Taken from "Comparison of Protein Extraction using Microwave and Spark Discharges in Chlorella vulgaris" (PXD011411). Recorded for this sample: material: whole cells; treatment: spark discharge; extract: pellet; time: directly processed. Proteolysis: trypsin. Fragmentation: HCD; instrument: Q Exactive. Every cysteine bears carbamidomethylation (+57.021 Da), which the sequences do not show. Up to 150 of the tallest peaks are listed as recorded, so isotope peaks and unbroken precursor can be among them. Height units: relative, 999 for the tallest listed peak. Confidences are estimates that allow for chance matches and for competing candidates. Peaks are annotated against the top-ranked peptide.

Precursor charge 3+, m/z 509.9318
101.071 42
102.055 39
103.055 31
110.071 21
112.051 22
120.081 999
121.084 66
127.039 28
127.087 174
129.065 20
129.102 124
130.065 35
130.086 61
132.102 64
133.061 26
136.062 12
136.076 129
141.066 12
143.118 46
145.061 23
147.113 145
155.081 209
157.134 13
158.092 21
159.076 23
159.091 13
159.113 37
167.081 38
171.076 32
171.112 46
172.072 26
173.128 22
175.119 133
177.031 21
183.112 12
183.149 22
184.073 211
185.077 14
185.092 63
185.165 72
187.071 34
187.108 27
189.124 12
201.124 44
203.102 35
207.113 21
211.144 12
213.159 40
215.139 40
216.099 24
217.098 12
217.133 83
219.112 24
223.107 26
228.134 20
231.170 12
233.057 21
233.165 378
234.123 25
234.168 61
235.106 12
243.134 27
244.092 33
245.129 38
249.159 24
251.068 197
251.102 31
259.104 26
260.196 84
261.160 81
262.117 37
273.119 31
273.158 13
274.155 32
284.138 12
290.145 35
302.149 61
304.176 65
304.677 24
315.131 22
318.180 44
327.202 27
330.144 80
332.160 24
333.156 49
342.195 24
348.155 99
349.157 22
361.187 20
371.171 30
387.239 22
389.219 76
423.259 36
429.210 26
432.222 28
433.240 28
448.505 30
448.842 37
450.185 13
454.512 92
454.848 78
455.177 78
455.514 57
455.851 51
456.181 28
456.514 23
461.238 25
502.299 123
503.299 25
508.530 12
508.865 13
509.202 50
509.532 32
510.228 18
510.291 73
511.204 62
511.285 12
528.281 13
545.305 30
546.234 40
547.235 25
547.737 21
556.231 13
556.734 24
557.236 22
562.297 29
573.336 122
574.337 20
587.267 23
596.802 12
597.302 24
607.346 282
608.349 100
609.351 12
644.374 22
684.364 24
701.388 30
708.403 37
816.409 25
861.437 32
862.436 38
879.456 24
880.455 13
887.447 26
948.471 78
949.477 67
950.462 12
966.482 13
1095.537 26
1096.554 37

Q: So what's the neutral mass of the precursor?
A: First m/z − 1.00728, then × 3: 1526.774 Da.

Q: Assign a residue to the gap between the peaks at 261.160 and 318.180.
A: A residue mass of 57.021, that of glycine (G), matches the observed gap of 57.020.

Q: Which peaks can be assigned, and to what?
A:
imm F 120.081
imm F iso1 121.084
y1-H2O 129.102
y1-NH3 130.086
imm Y 136.076
y1 147.113
a2 233.165
a2 iso1 234.168
internal-SGN 259.104
y2 260.196
b2 261.160
internal-GNT 273.119
internal-GPF 302.149
y5²⁺ 304.176
y5²⁺ iso1 304.677
b3 318.180
internal-PSY-H2O 330.144
internal-PFS 332.160
internal-PSY 348.155
internal-PSY iso1 349.157
y3 423.259
internal-PSYL 461.238
b5 562.297
y11-H2O²⁺ 596.802
y5 607.346
y5 iso1 608.349
y5 iso2 609.351
y8-H2O 861.437
y8-NH3 862.436
y8 879.456
y8 iso1 880.455
y9-H2O 948.471
y9-H2O iso1 949.477
y9 966.482
y10-H2O 1095.537

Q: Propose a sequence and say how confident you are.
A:
#1 FLGPFSGNTPSYLK, 99%

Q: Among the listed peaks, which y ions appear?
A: y1, y2, y3, y5, y8 and y9.

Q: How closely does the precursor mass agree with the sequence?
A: Theory gives m/z 509.9329; the error is then -2.2 ppm.